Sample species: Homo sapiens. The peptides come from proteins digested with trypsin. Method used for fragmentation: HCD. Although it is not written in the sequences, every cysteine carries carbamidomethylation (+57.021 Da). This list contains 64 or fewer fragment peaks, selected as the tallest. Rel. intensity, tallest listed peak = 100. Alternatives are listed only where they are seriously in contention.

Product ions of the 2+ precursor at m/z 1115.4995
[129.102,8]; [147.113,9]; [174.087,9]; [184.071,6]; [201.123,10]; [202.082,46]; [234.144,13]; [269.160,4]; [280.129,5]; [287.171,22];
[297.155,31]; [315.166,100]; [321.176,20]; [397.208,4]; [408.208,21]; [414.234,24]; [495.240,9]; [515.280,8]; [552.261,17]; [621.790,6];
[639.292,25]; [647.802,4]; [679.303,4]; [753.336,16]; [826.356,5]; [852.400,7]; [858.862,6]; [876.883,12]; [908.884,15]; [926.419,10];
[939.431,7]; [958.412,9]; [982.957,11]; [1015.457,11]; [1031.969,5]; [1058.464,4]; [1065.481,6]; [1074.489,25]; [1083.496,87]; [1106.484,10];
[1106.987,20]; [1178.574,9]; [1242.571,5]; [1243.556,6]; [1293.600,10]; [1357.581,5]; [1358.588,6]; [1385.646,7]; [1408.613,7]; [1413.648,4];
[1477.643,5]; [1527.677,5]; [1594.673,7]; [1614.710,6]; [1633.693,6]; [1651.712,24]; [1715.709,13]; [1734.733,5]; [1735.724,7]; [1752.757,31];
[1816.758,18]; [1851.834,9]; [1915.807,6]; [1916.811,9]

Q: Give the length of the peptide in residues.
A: Number of residues: 22.

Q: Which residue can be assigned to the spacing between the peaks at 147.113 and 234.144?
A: A gap of 87.031 fits serine (S), residue mass 87.032.

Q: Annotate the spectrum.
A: 147.113 (y1) | 234.144 (y2) | 321.176 (y3) | 408.208 (y4) | 495.240 (y5) | 552.261 (y6) | 639.292 (y7) | 753.336 (y8) | 852.400 (y9) | 939.431 (y10) | 1242.571 (y12) | 621.790 (y12(2+)) | 679.303 (y13(2+)) | 1715.709 (y17) | 1816.758 (y18) | 908.884 (y18(2+)) | 958.412 (y19(2+)) | 202.082 (b2) | 315.166 (b3) | 414.234 (b4) | 515.280 (b5) | 1477.643 (b14) | 129.102 (y1-18) | 1178.574 (y12-64) | 1293.600 (y13-64) | 1651.712 (y17-64) | 1752.757 (y18-64) | 876.883 (y18-64(2+)) | 1851.834 (y19-64) | 926.419 (y19-64(2+)) | 184.071 (b2-18) | 297.155 (b3-18) | 397.208 (b4-17) | 1413.648 (b14-64) | 174.087 (a2) | 287.171 (a3) | 1083.496 (p-64(2+)) | 1106.484 (p-18(2+)) | 1106.987 (p-17(2+)) | 201.123 (int(SL))

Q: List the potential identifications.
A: NSLVTGGEDDRM[Oxidation]SVNSGSSSSK, 0.99

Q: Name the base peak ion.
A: Ion b3 is the peak at m/z 315.166: the first 3 residues (NSL), charge 1+.